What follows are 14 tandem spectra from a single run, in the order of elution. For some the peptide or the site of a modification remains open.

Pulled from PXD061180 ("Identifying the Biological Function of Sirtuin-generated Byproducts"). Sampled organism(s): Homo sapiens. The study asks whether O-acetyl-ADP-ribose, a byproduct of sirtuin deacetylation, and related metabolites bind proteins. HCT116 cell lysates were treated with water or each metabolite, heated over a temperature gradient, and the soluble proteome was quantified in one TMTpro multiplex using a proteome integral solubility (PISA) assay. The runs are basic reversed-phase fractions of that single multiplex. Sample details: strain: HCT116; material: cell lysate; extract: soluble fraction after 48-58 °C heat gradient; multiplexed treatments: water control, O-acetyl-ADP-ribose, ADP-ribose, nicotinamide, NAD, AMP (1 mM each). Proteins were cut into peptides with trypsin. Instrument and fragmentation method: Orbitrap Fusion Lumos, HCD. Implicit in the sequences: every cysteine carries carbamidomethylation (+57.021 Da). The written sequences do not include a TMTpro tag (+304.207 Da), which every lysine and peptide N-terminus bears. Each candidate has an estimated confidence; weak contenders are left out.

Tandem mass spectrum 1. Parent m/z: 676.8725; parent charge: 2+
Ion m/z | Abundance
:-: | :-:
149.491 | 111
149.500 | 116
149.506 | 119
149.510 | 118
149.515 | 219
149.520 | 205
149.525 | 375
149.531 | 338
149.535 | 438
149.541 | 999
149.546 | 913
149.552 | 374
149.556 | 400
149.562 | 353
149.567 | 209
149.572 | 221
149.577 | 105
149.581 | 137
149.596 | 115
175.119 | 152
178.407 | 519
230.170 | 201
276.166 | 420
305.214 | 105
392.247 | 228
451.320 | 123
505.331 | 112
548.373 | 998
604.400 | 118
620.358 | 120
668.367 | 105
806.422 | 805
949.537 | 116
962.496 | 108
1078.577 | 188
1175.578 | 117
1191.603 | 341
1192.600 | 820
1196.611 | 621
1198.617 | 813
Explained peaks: 175.119 (y_1 +R); 276.166 (y_2 +T); 392.247 (b_1 +S); 505.331 (b_2 +I); 604.400 (b_3 +V); 305.214 (intact tag)
Top hit: SIVTGGEETR
Estimated confidence: medium

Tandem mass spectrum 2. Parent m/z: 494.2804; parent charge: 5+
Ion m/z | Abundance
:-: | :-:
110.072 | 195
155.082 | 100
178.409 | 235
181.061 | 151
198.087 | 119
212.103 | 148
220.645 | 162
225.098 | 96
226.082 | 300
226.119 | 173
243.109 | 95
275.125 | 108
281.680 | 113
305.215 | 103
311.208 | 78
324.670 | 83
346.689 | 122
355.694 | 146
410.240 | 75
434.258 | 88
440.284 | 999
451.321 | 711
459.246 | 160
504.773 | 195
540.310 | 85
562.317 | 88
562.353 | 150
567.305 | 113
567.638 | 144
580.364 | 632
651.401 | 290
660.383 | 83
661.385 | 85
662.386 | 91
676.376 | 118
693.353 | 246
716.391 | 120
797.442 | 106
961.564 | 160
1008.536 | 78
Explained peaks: 451.321 (y_1 +K); 580.364 (y_2 +E); 651.401 (y_3 +A); 961.564 (y_6 +PNV); 562.353 (y_2-H2O); 281.680 (y_2-H2O^2); 693.353 (b_3-NH3); 676.376 (b_10-H2O^2); 226.119 (PGA internal); 410.240 (PGAIA internal); 459.246 (AIHH internal); 110.072 (Imm-H); 305.215 (intact tag)
Top hit: QNYPGAIAIHHPNVAEK
Estimated confidence: fairly high
Molecular formula: C99[13C]14H177N27[15N]4O30 | Cleavage: one end was not made by the enzyme

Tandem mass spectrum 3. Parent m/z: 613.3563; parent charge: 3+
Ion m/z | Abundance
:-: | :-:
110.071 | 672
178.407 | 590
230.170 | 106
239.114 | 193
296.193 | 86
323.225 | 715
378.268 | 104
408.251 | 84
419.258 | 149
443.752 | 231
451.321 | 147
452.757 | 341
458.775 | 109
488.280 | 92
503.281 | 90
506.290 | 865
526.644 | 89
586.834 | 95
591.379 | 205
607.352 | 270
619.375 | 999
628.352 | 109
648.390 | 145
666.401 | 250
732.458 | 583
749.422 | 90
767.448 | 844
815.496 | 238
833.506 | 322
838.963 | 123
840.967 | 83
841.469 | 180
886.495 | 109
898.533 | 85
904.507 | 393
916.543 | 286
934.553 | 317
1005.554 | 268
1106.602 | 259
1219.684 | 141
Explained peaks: no ion series assigned
Top hit: unidentified

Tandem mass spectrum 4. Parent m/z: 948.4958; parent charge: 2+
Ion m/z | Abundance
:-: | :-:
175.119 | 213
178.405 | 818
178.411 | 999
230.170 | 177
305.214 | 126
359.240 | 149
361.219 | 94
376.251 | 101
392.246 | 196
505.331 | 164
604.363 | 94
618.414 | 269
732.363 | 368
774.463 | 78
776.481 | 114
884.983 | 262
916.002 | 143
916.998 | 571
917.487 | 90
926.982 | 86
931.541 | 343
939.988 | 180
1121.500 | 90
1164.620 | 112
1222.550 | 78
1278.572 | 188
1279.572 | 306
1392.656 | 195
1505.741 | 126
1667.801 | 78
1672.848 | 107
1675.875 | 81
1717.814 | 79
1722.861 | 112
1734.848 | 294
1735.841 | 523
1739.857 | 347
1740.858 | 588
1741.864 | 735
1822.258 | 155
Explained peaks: 175.119 (y_1 +R); 732.363 (y_8); 1278.572 (y_13); 392.246 (b_1 +S); 505.331 (b_2 +L); 618.414 (b_3 +L); 776.481 (b_5 +GT); 1164.620 (b_8 +WSD); 305.214 (intact tag)
Top hit: SLLGTWSDTSSGGPAR
Estimated confidence: medium

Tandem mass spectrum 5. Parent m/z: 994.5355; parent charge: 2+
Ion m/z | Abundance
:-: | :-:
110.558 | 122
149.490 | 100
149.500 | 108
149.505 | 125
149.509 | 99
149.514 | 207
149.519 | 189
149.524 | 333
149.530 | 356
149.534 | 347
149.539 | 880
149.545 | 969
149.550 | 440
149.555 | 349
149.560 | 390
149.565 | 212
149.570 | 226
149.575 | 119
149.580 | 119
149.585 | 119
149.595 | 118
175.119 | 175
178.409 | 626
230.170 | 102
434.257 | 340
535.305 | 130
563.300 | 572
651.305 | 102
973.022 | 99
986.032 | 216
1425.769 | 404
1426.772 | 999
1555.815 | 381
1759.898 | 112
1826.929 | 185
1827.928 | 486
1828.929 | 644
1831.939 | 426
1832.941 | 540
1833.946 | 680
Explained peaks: 175.119 (y_1 +R); 1425.769 (y_15); 434.257 (b_1 +E); 563.300 (b_2 +E); 535.305 (a_2); 986.032 (prec-NH3^2)
Top hit: EEPGSDSGT(-18.01)TAVVALIR
Estimated confidence: very low
Not ruled out: EEPGSDSGTT(-18.01)AVVALIR - very low; EEPGSD(-18.01)SGTTAVVALIR - very low; EEPGS(-18.01)DSGTTAVVALIR - very low

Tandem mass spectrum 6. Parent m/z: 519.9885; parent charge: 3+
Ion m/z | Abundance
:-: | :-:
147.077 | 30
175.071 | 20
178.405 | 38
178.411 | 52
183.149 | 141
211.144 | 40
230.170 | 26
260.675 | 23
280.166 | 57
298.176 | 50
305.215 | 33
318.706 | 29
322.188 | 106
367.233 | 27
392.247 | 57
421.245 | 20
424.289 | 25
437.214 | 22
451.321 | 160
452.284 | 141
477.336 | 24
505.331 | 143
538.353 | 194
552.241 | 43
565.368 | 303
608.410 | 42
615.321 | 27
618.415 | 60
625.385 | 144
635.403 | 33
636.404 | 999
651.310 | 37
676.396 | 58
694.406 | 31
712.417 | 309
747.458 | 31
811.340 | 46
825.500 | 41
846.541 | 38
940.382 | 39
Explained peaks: 451.321 (y_1 +K); 538.353 (y_2 +S); 625.385 (y_3 +S); 712.417 (y_4 +S); 825.500 (y_5 +I); 452.284 (b_1 +F); 565.368 (b_2 +L); 636.404 (b_3 +A); 846.541 (b_5 +PI); 260.675 (y_2-H2O^2); 694.406 (y_4-H2O); 424.289 (a_1); 608.410 (a_3); 147.077 (SS-CO internal); 175.071 (SS internal); 183.149 (PI-CO internal); 211.144 (PI internal); 280.166 (PIS-H2O internal); 298.176 (PIS internal); 305.215 (intact tag)
Top hit: FLAPISSSK
Estimated confidence: high
Molecular formula: C60[13C]14H122N12[15N]4O19 | Cleavage: one end was not made by the enzyme

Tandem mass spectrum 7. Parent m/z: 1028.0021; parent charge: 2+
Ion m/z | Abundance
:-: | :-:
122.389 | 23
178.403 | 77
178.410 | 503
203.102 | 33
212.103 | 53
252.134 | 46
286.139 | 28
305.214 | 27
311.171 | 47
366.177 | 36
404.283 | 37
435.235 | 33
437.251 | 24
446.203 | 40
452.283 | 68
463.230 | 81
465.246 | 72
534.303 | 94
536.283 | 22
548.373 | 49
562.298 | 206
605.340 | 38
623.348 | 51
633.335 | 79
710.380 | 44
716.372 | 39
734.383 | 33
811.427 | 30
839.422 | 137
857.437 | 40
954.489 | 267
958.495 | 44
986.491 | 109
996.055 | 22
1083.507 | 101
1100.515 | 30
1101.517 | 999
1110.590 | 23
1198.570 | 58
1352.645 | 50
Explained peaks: 857.437 (y_9); 954.489 (y_10 +P); 452.283 (b_1 +F); 623.348 (b_3 +GN); 710.380 (b_4 +S); 839.422 (b_5 +E); 986.491 (b_6 +F); 1101.517 (b_7 +D); 1198.570 (b_8 +P); 1352.645 (b_10 +PG); 203.102 (y_2-H2O); 605.340 (b_3-H2O); 1083.507 (b_7-H2O); 811.427 (a_5); 958.495 (a_6); 212.103 (PN internal); 252.134 (PPG internal); 311.171 (PNV internal); 366.177 (PGPN internal); 463.230 (PPGPN internal); 465.246 (PGPNV internal); 536.283 (PGPNVA internal); 562.298 (PPGPNV internal); 305.214 (intact tag)
Top hit: FGNSEFDPPGPNVATTT
Estimated confidence: high
Molecular formula: C85[13C]7H136N20[15N]2O31 | Cleavage: one end was not made by the enzyme

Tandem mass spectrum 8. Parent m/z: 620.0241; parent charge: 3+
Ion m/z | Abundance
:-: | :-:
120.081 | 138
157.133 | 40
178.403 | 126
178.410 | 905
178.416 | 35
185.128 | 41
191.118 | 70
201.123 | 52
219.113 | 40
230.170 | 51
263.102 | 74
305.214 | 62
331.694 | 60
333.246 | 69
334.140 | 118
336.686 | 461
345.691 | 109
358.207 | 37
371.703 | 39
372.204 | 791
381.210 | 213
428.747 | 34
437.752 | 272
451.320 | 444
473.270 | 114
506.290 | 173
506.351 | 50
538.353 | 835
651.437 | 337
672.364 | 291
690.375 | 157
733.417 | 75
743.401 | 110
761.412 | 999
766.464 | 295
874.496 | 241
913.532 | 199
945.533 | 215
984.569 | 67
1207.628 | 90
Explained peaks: 451.320 (y_1 +K); 538.353 (y_2 +S); 651.437 (y_3 +L); 766.464 (y_4 +D); 913.532 (y_5 +F); 984.569 (y_6 +A); 506.290 (b_3 +SGG); 690.375 (b_5 +PS); 761.412 (b_6 +A); 874.496 (b_7 +L); 945.533 (b_8 +A); 1207.628 (b_10 +FD); 672.364 (b_5-H2O); 743.401 (b_6-H2O); 733.417 (a_6); 157.133 (AL-CO internal); 185.128 (AL internal); 191.118 (AF-CO internal); 201.123 (LS internal); 219.113 (AF internal); 263.102 (FD internal); 334.140 (AFD internal); 120.081 (Imm-F); 305.214 (intact tag)
Top hit: SGGPSALAFDLSK
Estimated confidence: high
Molecular formula: C71[13C]14H138N16[15N]4O25 | Cleavage: one end was not made by the enzyme

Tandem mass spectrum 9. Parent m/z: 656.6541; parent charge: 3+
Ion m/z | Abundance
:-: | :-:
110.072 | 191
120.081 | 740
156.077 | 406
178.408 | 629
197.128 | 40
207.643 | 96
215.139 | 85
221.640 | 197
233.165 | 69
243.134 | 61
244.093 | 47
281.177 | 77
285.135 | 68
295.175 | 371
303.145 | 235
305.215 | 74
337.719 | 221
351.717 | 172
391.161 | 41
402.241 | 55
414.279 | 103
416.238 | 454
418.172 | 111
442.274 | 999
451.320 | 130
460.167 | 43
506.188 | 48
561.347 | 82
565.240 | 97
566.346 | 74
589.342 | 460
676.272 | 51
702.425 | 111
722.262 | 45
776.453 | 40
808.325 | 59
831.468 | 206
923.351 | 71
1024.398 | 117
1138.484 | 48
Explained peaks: 156.077 (y_1 +H); 303.145 (y_2 +F); 418.172 (y_3 +D); 565.240 (y_4 +F); 808.325 (y_6 +DQ); 923.351 (y_7 +D); 1024.398 (y_8 +T); 442.274 (b_1 +H); 221.640 (b_1^2); 589.342 (b_2 +F); 295.175 (b_2^2); 702.425 (b_3 +I); 351.717 (b_3^2); 831.468 (b_4 +E); 416.238 (b_4^2); 285.135 (y_2-H2O); 676.272 (y_5-NH3); 414.279 (a_1); 561.347 (a_2); 197.128 (IT-H2O internal); 215.139 (IT internal); 243.134 (IE internal); 244.093 (DQ internal); 391.161 (DQF internal); 460.167 (TDDQ internal); 506.188 (DDQF internal); 110.072 (Imm-H); 120.081 (Imm-F); 305.215 (intact tag)
Top hit: HFIEITDDQFDFH
Estimated confidence: high
Molecular formula: C85[13C]7H127N19[15N]2O27 | Cleavage: one end was not made by the enzyme

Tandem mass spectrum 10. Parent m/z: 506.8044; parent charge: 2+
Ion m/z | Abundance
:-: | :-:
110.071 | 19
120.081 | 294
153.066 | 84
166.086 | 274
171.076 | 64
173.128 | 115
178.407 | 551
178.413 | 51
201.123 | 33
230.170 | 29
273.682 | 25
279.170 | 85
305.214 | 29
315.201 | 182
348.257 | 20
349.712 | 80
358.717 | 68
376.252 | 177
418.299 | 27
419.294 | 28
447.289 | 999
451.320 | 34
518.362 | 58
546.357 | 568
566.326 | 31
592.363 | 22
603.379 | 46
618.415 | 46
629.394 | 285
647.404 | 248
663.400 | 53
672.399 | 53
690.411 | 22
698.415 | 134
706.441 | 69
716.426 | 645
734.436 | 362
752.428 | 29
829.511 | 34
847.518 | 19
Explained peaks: 166.086 (y_1 +F); 279.170 (y_2 +L); 376.252 (b_1 +A); 447.289 (b_2 +A); 546.357 (b_3 +V); 647.404 (b_4 +T); 734.436 (b_5 +S); 847.518 (b_6 +L); 629.394 (b_4-H2O); 716.426 (b_5-H2O); 829.511 (b_6-H2O); 348.257 (a_1); 419.294 (a_2); 518.362 (a_3); 706.441 (a_5); 173.128 (VT-CO internal); 201.123 (VT internal); 120.081 (Imm-F); 305.214 (intact tag)
Top hit: AAVTSLF
Estimated confidence: high
Molecular formula: C41[13C]7H78N8[15N]2O13 | Cleavage: one end was not made by the enzyme

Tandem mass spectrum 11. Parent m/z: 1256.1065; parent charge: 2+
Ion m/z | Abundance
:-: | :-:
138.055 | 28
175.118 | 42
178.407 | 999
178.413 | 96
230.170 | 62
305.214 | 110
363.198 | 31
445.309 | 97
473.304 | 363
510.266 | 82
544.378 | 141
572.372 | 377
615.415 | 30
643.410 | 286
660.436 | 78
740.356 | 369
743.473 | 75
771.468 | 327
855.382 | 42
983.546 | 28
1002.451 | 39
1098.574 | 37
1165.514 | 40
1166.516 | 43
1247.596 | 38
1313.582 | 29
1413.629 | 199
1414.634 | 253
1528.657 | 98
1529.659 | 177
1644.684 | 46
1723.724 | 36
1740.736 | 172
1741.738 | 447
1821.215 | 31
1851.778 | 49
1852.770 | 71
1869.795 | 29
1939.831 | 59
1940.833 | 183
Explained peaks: 175.118 (y_1 +R); 363.198 (y_3 +TS); 510.266 (y_4 +F); 740.356 (y_6 +TE); 855.382 (y_7 +D); 1002.451 (y_8 +F); 1165.514 (y_9 +Y); 1413.629 (y_11 +TF); 1528.657 (y_12 +D); 1740.736 (y_14 +PD); 1939.831 (y_16 +AQ); 473.304 (b_2 +PA); 572.372 (b_3 +V); 643.410 (b_4 +A); 771.468 (b_5 +Q); 983.546 (b_7 +PD); 1098.574 (b_8 +D); 1723.724 (y_14-NH3); 1851.778 (y_15-NH3); 445.309 (a_2); 544.378 (a_3); 615.415 (a_4); 743.473 (a_5); 1247.596 (prec-NH3^2); 305.214 (intact tag); 1166.516 (y_9 isotope); 1414.634 (y_11 isotope); 1529.659 (y_12 isotope); 1852.770 (y_15-NH3 isotope)
Top hit: PAVAQPDDTFYFDTEFTSR
Estimated confidence: high
Molecular formula: C108[13C]7H164N24[15N]2O37

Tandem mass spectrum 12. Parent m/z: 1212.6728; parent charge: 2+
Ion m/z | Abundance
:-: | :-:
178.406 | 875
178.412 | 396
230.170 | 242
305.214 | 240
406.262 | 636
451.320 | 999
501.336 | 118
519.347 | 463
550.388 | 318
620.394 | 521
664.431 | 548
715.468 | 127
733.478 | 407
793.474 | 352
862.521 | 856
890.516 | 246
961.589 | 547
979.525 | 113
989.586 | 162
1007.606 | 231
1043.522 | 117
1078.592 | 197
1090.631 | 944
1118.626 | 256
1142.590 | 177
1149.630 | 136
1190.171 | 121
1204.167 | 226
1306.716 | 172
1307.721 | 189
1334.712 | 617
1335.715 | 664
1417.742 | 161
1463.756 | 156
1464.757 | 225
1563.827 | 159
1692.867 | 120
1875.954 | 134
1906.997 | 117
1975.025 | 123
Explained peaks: 451.320 (y_1 +K); 550.388 (y_2 +V); 664.431 (y_3 +N); 793.474 (y_4 +E); 1007.606 (y_6 +TI); 1334.712 (y_9 +PS(+27.99)D); 1463.756 (y_10 +E); 406.262 (b_1 +T); 519.347 (b_2 +I); 620.394 (b_3 +T); 733.478 (b_4 +L); 862.521 (b_5 +E); 961.589 (b_6 +V); 1090.631 (b_7 +E); 1417.742 (b_10 +PS(+27.99)D); 989.586 (y_6-H2O); 501.336 (b_2-H2O); 715.468 (b_4-H2O); 1204.167 (prec-NH3^2); 305.214 (intact tag); 1335.715 (y_9 isotope); 1464.757 (y_10 isotope)
Top hit: TITLEVEPS(+27.99)DTIENVK
Estimated confidence: fairly high
Molecular formula: C94[13C]14H180N20[15N]4O37

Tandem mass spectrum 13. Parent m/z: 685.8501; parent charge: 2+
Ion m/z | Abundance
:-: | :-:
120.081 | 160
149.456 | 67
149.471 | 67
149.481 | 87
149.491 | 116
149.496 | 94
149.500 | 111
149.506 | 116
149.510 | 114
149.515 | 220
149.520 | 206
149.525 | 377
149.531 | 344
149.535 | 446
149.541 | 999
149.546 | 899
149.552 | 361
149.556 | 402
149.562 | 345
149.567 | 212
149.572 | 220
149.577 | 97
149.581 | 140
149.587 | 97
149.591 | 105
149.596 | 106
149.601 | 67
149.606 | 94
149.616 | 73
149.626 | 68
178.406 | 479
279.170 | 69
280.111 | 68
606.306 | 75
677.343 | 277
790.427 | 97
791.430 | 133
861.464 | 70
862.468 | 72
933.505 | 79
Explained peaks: 279.170 (y_2 +FL); 606.306 (b_3 +GED); 677.343 (b_4 +A); 790.427 (b_5 +I); 861.464 (b_6 +A); 120.081 (Imm-F); 862.468 (b_6 isotope)
Top hit: GEDAIAACFL
Estimated confidence: medium

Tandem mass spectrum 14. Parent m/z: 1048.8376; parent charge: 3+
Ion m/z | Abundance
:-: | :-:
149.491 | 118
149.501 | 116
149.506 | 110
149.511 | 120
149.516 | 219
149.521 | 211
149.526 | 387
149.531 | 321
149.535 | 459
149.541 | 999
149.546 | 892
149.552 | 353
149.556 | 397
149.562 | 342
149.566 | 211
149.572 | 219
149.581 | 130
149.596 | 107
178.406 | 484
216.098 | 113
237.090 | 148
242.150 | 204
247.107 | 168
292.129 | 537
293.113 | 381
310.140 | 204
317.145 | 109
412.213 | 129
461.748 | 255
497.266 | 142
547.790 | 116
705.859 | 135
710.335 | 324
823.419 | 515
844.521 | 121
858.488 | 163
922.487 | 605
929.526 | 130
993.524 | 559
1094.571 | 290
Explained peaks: 310.140 (y_2 +QY); 710.335 (b_3 +EEM(+15.99)); 823.419 (b_4 +I); 922.487 (b_5 +V); 993.524 (b_6 +A); 1094.571 (b_7 +T); 292.129 (y_2-H2O); 293.113 (y_2-NH3); 858.488 (b_5-CH4SO); 929.526 (b_6-CH4SO); 242.150 (GAI internal); 317.145 (TSQ internal)
Top hit: EEM(+15.99)IVATSQTSQYGGDLTNTFGAIQY
Estimated confidence: low